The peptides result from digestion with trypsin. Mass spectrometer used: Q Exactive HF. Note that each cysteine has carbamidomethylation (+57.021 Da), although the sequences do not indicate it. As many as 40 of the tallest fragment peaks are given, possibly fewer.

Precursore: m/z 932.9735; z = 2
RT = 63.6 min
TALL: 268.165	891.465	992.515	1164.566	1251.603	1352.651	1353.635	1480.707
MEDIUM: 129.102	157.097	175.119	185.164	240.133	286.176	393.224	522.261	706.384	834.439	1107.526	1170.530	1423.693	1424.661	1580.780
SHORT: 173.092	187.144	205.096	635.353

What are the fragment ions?
* 129.102 = int(VG-CO)
* 157.097 = int(VG)
* 173.092 = b2
* 175.119 = y1
* 268.165 = b3-H2O
* 286.176 = b3
* 393.224 = y3
* 522.261 = y4
* 635.353 = y5
* 706.384 = y6
* 834.439 = y8
* 891.465 = y9
* 992.515 = y10
* 1107.526 = y11
* 1164.566 = y12
* 1251.603 = y13
* 1352.651 = y14
* 1423.693 = y15
* 1480.707 = y16

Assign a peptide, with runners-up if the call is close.
ATIVGATSGDTGGAAIEAFR
Probability correct: 99%
Alternatives: -

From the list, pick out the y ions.
y1, y3, y4, y5, y6, y8, y9, y10, y11, y12, y13, y14, y15 and y16.